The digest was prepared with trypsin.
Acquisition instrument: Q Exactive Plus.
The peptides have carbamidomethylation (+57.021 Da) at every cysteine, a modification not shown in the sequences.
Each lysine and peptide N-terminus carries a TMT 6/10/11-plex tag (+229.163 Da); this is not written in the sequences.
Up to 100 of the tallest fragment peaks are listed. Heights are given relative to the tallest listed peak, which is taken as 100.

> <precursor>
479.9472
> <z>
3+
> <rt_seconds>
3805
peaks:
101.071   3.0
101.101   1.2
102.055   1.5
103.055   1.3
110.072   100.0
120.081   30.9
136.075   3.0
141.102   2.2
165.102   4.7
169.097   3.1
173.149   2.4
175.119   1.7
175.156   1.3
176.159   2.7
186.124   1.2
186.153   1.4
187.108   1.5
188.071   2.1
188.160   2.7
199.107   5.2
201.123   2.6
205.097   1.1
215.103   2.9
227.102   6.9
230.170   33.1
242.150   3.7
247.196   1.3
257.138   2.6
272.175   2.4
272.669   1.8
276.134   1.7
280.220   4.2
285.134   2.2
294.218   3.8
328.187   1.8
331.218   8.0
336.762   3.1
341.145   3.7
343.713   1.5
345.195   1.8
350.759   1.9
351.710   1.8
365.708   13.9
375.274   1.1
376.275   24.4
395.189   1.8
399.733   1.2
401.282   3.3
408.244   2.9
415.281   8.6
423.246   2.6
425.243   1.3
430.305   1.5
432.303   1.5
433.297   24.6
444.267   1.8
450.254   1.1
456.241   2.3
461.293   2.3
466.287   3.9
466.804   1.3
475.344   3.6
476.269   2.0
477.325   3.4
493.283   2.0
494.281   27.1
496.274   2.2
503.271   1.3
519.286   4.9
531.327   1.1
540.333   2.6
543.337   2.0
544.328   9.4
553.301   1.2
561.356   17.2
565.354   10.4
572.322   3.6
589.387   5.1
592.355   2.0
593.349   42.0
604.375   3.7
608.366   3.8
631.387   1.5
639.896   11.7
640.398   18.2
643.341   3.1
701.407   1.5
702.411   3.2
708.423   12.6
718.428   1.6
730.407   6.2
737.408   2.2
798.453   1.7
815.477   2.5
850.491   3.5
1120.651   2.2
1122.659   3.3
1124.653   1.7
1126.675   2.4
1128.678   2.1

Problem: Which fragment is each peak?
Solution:
- 376.275: y1
- 433.297: y2
- 561.356: y3
- 708.423: y4
- 423.246: y5^2
- 331.218: b1
- 494.281: b2
- 593.349: b3
- 730.407: b4
- 365.708: b4^2
- 503.271: b6^2
- 544.328: y3-NH3
- 272.669: y3-NH3^2
- 476.269: b2-H2O
- 466.287: a2
- 565.354: a3
- 702.411: a4
- 257.138: internal-HF-CO
- 276.134: internal-FQ
- 285.134: internal-HF
- 101.071: imm(Q)
- 110.072: imm(H)
- 120.081: imm(F)
- 136.075: imm(Y)
- 230.170: intact tag

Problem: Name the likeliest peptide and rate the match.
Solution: TYVHFQGK (0.99)

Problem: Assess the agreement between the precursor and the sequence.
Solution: theoretical_mz=479.9467; error=+1.1 ppm.